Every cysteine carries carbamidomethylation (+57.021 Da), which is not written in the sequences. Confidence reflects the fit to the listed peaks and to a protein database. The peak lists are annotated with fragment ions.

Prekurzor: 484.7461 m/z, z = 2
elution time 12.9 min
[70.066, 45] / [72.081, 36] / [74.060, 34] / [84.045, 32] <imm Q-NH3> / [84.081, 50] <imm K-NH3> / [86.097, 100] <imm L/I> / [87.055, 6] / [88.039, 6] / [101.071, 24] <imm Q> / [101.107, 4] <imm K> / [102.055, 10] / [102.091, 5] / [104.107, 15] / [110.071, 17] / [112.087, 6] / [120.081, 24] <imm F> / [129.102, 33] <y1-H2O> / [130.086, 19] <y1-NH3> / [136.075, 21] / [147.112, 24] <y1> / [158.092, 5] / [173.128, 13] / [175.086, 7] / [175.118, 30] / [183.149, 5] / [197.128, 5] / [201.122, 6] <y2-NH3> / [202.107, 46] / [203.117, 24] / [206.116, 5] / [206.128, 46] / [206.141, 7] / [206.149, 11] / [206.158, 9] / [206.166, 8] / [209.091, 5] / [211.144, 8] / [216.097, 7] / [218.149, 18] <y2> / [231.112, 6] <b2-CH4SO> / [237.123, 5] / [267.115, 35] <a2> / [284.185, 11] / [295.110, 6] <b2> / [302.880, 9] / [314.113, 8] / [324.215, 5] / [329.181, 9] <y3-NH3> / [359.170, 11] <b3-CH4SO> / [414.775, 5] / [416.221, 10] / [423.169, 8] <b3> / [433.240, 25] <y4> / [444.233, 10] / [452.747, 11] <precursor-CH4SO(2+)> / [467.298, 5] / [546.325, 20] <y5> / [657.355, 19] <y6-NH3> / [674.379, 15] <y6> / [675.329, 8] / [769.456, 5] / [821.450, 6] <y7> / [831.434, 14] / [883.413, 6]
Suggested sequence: M[Oxidation]FQLSQAK - confident, 99%
Modifications: oxidation on M1 | Chemical formula: C42H69N11O13S | Calculated mass: 967.4797 Da | Share of listed intensity explained: 48% | Cleavages seen: 6 of 7 | Protein match: Alpha-mannosidase 2C1 (Man2c1, Q91W89) | Protein's organism: Mus musculus | Order taken from the database: S5-Q6

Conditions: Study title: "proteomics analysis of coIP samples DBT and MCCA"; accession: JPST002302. The origin of the sample is Mus musculus. Co-immunoprecipitation proteomics from mouse hearts to examine interaction partners of BCKDH complex component DBT and of MCCA in wild type versus mitolnc-deficient mice. Specific antibody pull-downs are compared with IgG control pull-downs, with three biological replicates per group, each analysed as several runs. Sample conditions: treatment: anti-MCCA antibody pull-down. The proteins were cleaved with trypsin. Run on Q Exactive, fragmented with HCD.